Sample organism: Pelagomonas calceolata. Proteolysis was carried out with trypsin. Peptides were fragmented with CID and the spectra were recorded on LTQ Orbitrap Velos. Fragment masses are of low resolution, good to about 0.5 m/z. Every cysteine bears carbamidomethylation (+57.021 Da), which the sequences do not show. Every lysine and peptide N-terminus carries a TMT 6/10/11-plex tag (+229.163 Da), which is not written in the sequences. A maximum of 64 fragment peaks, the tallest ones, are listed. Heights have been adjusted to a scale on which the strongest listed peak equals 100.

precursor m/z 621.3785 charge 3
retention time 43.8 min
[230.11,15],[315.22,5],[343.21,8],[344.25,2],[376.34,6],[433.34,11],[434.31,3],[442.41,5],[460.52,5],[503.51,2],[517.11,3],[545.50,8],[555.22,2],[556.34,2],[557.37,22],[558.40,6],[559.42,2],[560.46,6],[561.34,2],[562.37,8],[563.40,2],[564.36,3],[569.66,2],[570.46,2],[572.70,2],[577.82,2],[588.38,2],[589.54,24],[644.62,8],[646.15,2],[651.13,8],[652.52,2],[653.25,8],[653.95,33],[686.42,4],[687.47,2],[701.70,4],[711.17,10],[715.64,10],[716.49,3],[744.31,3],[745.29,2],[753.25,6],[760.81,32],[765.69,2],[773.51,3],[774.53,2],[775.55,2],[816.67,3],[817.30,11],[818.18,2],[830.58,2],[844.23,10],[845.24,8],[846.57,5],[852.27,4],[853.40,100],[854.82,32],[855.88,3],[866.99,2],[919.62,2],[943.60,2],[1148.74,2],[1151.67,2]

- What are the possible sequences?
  {"IVDESGLKEGK": 0.99}

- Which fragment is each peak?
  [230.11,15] n/a,[315.22,5] a1,[343.21,8] b1,[344.25,2] n/a,[376.34,6] y1,[433.34,11] y2,[434.31,3] y2 M+1,[442.41,5] b2,[460.52,5] y4 2+,[503.51,2] n/a,[517.11,3] y5 2+,[545.50,8] y6 2+,[555.22,2] n/a,[556.34,2] n/a,[557.37,22] b3,[558.40,6] b3 M+1,[559.42,2] n/a,[560.46,6] n/a,[561.34,2] n/a,[562.37,8] y3,[563.40,2] y3 M+1,[564.36,3] n/a,[569.66,2] n/a,[570.46,2] n/a,[572.70,2] n/a,[577.82,2] n/a,[588.38,2] n/a,[589.54,24] n/a,[644.62,8] y8-H2O 2+,[646.15,2] n/a,[651.13,8] b8 2+,[652.52,2] n/a,[653.25,8] y8 2+,[653.95,33] n/a,[686.42,4] b4,[687.47,2] b4 M+1,[701.70,4] n/a,[711.17,10] y9 2+,[715.64,10] b9 2+,[716.49,3] n/a,[744.31,3] n/a,[745.29,2] n/a,[753.25,6] n/a,[760.81,32] y10 2+,[765.69,2] n/a,[773.51,3] b5,[774.53,2] b5 M+1,[775.55,2] n/a,[816.67,3] n/a,[817.30,11] n/a,[818.18,2] n/a,[830.58,2] b6,[844.23,10] n/a,[845.24,8] n/a,[846.57,5] n/a,[852.27,4] n/a,[853.40,100] n/a,[854.82,32] n/a,[855.88,3] n/a,[866.99,2] n/a,[919.62,2] n/a,[943.60,2] b7,[1148.74,2] n/a,[1151.67,2] n/a

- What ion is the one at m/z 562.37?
  mz=562.37; ion=y3; description=the last 3 residues (EGK), charge 1+

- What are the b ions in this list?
  b1, b2, b3, b4, b5, b6, b7, b8 and b9.